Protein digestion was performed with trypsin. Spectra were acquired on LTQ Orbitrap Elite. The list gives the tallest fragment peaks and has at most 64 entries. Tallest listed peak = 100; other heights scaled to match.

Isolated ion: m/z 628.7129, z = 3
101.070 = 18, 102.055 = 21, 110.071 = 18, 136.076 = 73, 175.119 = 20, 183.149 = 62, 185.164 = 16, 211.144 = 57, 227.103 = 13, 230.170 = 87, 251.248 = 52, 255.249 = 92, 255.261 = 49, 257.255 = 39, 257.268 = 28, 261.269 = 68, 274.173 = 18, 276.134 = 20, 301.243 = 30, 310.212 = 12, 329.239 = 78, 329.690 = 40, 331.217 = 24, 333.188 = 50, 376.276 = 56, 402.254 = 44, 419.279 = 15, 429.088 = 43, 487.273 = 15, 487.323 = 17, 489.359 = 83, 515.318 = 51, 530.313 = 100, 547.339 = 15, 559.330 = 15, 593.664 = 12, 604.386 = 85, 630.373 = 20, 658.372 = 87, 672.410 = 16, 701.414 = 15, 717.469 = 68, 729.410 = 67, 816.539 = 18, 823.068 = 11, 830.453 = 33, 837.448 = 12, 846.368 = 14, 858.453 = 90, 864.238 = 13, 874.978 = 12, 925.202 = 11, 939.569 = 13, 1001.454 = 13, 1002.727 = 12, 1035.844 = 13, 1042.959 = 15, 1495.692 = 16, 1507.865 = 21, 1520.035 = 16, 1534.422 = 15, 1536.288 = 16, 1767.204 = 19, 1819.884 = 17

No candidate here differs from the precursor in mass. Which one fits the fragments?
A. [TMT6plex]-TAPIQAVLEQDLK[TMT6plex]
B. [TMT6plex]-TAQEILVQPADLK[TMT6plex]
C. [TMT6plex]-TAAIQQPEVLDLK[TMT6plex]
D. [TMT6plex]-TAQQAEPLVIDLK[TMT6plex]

Answer: D
Matched b and y ions: 5 for A, 6 for B, 7 for C and 11 for D.

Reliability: 99%
Ion assignments: 101.070 -> imm(Q), 102.055 -> imm(E), 230.170 -> intact tag, 310.212 -> int PLV, 331.217 -> b1, 376.276 -> y1, 402.254 -> b2, 489.359 -> y2, 530.313 -> b3, 604.386 -> y3, 630.373 -> a4, 658.372 -> b4, 701.414 -> a5, 717.469 -> y4, 729.410 -> b5, 816.539 -> y5, 830.453 -> a6, 858.453 -> b6